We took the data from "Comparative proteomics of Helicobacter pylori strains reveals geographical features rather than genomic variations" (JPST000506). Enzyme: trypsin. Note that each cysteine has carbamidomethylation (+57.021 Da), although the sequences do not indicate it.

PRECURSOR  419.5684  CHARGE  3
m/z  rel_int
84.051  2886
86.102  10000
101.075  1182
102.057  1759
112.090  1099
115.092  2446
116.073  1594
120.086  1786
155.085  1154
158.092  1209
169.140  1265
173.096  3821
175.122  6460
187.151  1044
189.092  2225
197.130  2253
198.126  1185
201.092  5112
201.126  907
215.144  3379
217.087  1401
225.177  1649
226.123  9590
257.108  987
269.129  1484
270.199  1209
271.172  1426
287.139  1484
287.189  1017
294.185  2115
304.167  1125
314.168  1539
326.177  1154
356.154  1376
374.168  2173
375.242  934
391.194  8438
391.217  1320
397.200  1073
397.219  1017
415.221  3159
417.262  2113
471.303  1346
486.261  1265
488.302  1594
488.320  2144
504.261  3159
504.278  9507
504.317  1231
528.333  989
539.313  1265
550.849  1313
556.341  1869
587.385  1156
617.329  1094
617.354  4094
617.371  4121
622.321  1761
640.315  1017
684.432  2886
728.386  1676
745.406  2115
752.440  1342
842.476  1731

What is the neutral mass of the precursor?
First m/z − 1.00728, then × 3: 1255.683 Da.

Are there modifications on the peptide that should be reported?
No modification to report.

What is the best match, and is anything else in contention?
AELTPQIISER - confident

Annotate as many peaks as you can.
504.28 → y4
391.19 → y3
175.12 → y1
201.09 → b2
617.35 → y5
173.10 → a2
415.22 → b4
374.17 → y3-NH3
745.41 → y6
622.32 → b6-H2O
102.06 → imm. E
842.48 → y7
728.39 → y6-NH3
314.17 → b3
287.14 → y2-NH3
486.26 → y4-H2O
539.31 → int PQIIS
158.09 → y1-NH3
304.17 → y2
112.09 → imm. R-NH3
397.20 → b4-H2O
640.32 → b6